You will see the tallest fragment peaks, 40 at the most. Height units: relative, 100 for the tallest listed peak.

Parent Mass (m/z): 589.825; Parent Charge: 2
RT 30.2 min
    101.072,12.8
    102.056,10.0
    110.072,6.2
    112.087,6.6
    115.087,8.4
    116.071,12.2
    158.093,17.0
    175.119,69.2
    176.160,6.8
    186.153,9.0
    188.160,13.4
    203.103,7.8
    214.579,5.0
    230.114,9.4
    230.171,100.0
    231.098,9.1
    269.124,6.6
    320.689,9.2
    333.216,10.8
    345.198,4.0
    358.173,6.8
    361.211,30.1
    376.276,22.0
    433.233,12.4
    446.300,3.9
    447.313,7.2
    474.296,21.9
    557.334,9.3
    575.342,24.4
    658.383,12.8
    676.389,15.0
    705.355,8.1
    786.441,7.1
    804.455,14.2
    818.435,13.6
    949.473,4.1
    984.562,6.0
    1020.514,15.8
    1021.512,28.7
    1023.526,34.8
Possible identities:
- (+229.16)-MLTTQAER, probability 0.99
Elemental formula: C46[13C]4H88N13[15N]O16S; Calculated mass: 1177.6328 Da; Intensity explained: 65%; Bonds covered: 6 of 7; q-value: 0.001; Organism: Mus musculus; Neutral mass: 1177.635 Da
Annotation:
ion	m/z
Q immonium	101.07
E immonium	102.06
R-17 immonium	112.09
y1-17	158.09
y1	175.12
int(TT)	203.10
int(TQ)	230.11
tag ion	230.17
a1	333.22
y3-17	358.17
b1	361.21
a2	446.30
b2	474.30
b3-18	557.33
b3	575.34
b4-18	658.38
b4	676.39
y6	705.36
b5-18	786.44
b5	804.46
y7	818.44

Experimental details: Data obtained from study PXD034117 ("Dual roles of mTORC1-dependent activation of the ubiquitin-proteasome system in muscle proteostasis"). Sample organism: Mus musculus. Sample details: material: skeletal muscle. The proteins underwent trypsin digestion. Spectrometer: Q Exactive HF.